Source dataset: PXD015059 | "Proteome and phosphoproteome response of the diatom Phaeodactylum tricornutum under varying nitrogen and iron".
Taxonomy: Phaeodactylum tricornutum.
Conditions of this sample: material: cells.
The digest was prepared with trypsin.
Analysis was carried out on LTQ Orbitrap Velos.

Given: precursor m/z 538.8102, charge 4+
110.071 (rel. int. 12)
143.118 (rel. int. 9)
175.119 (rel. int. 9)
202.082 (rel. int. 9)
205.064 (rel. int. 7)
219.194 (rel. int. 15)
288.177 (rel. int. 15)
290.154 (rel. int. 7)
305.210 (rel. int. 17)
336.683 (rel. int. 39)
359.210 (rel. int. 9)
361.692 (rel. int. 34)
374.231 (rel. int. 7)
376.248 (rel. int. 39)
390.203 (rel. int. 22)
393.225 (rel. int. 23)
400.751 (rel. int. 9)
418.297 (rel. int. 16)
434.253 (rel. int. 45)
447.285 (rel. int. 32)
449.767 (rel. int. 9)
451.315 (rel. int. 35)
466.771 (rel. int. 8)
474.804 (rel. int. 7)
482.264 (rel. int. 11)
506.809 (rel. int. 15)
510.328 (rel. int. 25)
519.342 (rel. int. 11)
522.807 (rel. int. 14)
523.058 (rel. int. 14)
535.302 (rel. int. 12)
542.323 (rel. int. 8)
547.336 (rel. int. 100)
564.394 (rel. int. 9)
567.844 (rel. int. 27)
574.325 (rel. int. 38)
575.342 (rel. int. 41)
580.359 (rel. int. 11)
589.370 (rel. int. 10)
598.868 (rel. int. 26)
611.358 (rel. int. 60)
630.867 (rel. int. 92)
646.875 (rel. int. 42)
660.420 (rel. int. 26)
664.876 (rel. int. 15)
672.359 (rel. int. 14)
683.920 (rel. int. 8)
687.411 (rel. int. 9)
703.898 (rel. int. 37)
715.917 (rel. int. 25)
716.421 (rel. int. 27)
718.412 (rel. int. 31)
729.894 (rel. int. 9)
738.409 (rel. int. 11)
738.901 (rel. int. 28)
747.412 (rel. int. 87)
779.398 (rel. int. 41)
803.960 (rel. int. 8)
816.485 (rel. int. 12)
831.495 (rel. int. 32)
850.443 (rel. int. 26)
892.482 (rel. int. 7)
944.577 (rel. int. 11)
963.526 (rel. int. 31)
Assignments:
451.315 → y1
580.359 → y2
359.210 → y3++
816.485 → y4
963.526 → y5
482.264 → y5++
574.325 → y7++
630.867 → y8++
687.411 → y9++
715.917 → y10++
376.248 → b1
447.285 → b2
575.342 → b3
779.398 → b5
892.482 → b6
542.323 → y7-CH4SO++
598.868 → y8-CH4SO++
683.920 → y10-CH4SO++
522.807 → precursor-CH4SO++++
110.071 → H immonium
305.210 → cleaved tag
523.058 → precursor-CH4SO++++ iso1
716.421 → y10++ iso1
Possible peptides:
1. (itraq8)-AAQM(ox)GILALM(ox)VHEK(itraq8) (0.99)
Modified residues: an iTRAQ 8-plex tag on the N-terminus, oxidation on M4, oxidation on M10 and an iTRAQ 8-plex tag on K14
Intensity explained: 37%
Bond coverage: 12 of 13
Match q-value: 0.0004
Observed mass: 2151.212 Da